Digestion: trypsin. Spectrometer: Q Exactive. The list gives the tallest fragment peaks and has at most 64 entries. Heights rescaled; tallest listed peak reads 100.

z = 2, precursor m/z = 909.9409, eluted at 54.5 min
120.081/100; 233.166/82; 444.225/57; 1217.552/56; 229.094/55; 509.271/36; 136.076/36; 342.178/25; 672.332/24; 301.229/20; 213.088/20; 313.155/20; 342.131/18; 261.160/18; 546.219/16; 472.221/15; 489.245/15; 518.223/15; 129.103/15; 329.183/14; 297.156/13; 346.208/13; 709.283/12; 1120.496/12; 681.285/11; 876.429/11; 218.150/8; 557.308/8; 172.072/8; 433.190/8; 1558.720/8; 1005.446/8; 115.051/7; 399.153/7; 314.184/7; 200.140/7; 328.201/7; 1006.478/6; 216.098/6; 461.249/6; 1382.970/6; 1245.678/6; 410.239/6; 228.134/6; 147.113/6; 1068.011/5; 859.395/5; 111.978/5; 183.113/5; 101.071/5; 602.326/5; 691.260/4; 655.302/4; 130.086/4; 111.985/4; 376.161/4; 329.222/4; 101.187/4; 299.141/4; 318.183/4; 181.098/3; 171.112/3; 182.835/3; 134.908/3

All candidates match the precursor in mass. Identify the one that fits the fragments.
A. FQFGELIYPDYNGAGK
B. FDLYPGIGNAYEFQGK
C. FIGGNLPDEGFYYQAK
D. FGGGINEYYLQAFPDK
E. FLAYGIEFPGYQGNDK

Answer C: FIGGNLPDEGFYYQAK. How many b and y ions match? 1 for A, 1 for B, 13 for C, 1 for D and 3 for E.

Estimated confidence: 99%
Fragment assignments: 147.113 y1, 218.150 y2, 346.208 y3, 509.271 y4, 672.332 y5, 876.429 y7, 1120.496 y9, 1217.552 y10, 1558.720 y14, 261.160 b2, 318.183 b3, 489.245 b5, 602.326 b6, 129.103 y1-H2O, 130.086 y1-NH3, 200.140 y2-H2O, 328.201 y3-H2O, 329.183 y3-NH3, 655.302 y5-NH3, 859.395 y7-NH3, 472.221 b5-NH3, 233.166 a2, 461.249 a5, 115.051 int. GG, 171.112 int. IG, 172.072 int. GN, 213.088 int. PD, 228.134 int. NL, 229.094 int. GGN, 342.131 int. PDE, 342.178 int. IGGN, 399.153 int. PDEG, 546.219 int. PDEGF, 709.283 int. PDEGFY, 101.071 Q immonium, 120.081 F immonium, 136.076 Y immonium